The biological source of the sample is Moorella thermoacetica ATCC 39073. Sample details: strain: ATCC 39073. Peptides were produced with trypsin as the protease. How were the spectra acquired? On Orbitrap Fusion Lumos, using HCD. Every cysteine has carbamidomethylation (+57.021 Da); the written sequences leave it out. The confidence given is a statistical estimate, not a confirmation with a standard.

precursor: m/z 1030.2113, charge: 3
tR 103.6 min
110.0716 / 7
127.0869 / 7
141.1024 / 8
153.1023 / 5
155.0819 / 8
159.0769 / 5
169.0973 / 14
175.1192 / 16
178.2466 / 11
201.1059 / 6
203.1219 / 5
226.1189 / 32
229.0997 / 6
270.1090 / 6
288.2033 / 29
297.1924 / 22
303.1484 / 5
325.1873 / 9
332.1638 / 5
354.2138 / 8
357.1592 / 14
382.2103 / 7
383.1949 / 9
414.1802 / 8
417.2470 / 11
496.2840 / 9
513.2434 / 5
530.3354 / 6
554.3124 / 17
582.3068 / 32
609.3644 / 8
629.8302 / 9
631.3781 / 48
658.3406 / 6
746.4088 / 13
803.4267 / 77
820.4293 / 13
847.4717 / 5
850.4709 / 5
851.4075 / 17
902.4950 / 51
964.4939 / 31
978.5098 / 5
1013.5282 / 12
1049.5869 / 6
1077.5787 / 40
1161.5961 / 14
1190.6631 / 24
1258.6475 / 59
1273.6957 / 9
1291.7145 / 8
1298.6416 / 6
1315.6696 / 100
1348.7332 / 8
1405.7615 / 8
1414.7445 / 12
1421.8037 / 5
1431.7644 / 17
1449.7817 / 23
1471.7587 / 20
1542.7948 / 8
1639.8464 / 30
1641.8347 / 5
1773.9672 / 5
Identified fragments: 110.07 H immonium | 127.09 int PG-CO | 141.10 int PA-CO | 155.08 int PG | 159.08 int TG | 169.10 int PA | 175.12 y1 | 201.11 int PM-CO | 203.12 a2 | 226.12 int PAG | 229.10 int PM | 270.11 int PGD | 288.20 y2 | 325.19 int PAGV | 332.16 b3 | 357.16 int PMQ | 382.21 int PAGVG | 383.19 int PGDL | 414.18 int GPMQ | 417.25 y3 | 530.34 y4 | 554.31 a5 | 582.31 b5 | 609.36 int PGDLIL | 629.83 y11²⁺ | 631.38 y5 | 658.34 y12²⁺ | 746.41 y6 | 803.43 y7 | 820.43 y16²⁺ | 851.41 b8 | 902.50 y8 | 964.49 b9 | 1013.53 y9-NH3 | 1049.59 a10 | 1077.58 b10 | 1161.60 y10 | 1190.66 b11 | 1258.65 y11 | 1273.70 b12-H2O | 1291.71 b12 | 1298.64 y12-NH3 | 1315.67 y12 | 1348.73 b13 | 1414.74 y13 | 1431.76 b14-H2O | 1449.78 b14 | 1471.76 y14 | 1542.79 y15 | 1639.85 y16 | 1773.97 b18
Candidate sequences:
  VMTLHPGDLILTGTPAGVGPMQVGDTIEIR 99%
Modified residues: none; Monoisotopic mass: 3087.6097 Da; Precursor mass error: +0.8 ppm; Protein match: 5-carboxymethyl-2-hydroxymuconate delta-isomerase (Moth_1492, Q2RID8); Protein positions: 213-242; Residues whose order the peaks leave open: V1-T3, L4-H5, P6-D8, M21-Q22